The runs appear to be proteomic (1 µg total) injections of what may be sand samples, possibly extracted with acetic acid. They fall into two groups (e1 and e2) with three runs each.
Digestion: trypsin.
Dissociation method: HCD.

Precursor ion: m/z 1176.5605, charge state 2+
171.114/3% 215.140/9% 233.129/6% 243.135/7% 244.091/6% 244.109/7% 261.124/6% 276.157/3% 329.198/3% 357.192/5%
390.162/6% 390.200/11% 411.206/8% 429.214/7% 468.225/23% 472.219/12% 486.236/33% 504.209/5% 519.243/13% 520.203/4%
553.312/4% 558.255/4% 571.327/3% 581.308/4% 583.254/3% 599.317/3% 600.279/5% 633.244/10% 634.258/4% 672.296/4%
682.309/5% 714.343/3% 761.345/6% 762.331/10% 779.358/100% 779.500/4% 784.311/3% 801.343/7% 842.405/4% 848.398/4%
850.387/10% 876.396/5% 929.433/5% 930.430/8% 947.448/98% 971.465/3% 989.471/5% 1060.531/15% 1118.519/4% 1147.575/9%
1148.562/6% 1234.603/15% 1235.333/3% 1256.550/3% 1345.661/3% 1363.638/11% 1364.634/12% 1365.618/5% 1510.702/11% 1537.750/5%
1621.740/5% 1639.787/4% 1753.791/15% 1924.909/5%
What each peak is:
276.157  y2
390.200  y3
519.243  y4
682.309  y5
779.358  y6
850.387  y7
947.448  y8
1060.531  y9
1147.575  y10
1234.603  y11
1363.638  y12
1510.702  y13
1753.791  y15
243.135  b2
429.214  b3
486.236  b4
599.317  b5
714.343  b6
842.405  b7
989.471  b8
1118.519  b9
761.345  y6-18
762.331  y6-17
929.433  y8-18
930.430  y8-17
1621.740  y14-17
411.206  b3-18
468.225  b4-18
581.308  b5-18
971.465  b8-18
215.140  a2
571.327  a5
171.114  int(GI)
233.129  int(PY-28)
244.091  int(DQ)
244.109  int(WG)
261.124  int(PY)
357.192  int(IWG)
472.219  int(WGID)
504.209  int(PYEN)
520.203  int(DQFE)
558.255  int(PAPYE)
672.296  int(PAPYEN)
1364.634  y12+i
Top hit: EIWGIDQFESSLPAPYENEK
Confidence: 99%
Backbone bonds with an ion: 17 of 19; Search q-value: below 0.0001; Residues whose order the peaks leave open: E1-I2, E19-K20